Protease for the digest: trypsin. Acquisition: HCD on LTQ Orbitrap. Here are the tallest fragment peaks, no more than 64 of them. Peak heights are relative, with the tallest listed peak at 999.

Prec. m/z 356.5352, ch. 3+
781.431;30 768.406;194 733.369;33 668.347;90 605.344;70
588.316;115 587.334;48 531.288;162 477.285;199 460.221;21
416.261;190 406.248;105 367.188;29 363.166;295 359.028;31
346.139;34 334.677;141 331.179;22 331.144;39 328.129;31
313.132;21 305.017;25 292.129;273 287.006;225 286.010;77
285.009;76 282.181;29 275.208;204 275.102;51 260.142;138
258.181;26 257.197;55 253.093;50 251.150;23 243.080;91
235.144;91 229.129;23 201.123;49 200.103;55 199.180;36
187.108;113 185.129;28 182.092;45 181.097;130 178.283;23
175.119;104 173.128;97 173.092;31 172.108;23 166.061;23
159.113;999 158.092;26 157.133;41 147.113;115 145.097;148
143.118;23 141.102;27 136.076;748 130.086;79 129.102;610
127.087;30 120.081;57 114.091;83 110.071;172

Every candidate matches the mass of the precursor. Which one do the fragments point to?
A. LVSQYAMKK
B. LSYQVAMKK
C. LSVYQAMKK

Answer: C
Per candidate, the matched b and y ions number 5 for A, 5 for B and 7 for C.

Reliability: 0.99
Annotation:
y1-H2O	129.102
y1-NH3	130.086
imm. Y	136.076
y1	147.113
a2	173.128
b2	201.123
y2-H2O	257.197
y2-NH3	258.181
y2	275.208
b3-H2O	282.181
QAM internal	331.144
AMK internal	331.179
YQA internal	363.166
y3	406.248
y4	477.285
y5-NH3	588.316
y5	605.344
y6	768.406
Probable second peptide in the scan: TALIHDGLAR, 3+, precursor 356.21. Ions: b2 173.092, y1 175.119, y4 416.261, y5 531.288, y6 668.347, y7 781.431